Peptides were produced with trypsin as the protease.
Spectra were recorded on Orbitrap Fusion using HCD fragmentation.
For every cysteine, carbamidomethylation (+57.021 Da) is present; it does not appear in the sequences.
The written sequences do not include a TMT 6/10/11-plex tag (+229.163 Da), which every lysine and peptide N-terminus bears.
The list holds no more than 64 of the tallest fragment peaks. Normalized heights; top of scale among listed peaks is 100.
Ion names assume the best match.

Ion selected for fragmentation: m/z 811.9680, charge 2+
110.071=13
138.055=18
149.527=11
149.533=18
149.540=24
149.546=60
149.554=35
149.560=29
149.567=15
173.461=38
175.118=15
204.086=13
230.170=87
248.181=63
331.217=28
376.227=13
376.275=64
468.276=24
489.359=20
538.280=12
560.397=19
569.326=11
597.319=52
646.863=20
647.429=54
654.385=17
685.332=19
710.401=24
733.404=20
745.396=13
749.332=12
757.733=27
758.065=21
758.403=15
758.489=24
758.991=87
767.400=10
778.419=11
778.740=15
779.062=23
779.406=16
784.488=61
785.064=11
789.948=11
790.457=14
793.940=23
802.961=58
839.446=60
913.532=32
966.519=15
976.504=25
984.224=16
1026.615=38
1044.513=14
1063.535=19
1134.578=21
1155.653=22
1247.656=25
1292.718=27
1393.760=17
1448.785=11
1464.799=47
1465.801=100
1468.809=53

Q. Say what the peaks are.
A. 376.275 is y1 +K, 489.359 is y2 +I, 560.397 is y3 +A, 647.429 is y4 +S, 784.488 is y5 +H, 913.532 is y6 +E, 1026.615 is y7 +L, 1155.653 is y8 +E, 1292.718 is y9 +H, 646.863 is y9++, 331.217 is b1 +T, 468.276 is b2 +H, 597.319 is b3 +E, 710.401 is b4 +L, 839.446 is b5 +E, 976.504 is b6 +H, 1063.535 is b7 +S, 1134.578 is b8 +A, 1247.656 is b9 +I, 569.326 is a3, 802.961 is p-H2O++, 110.071 is immonium H, 230.170 is cleaved tag

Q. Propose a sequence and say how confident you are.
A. THELEHSAIK 99%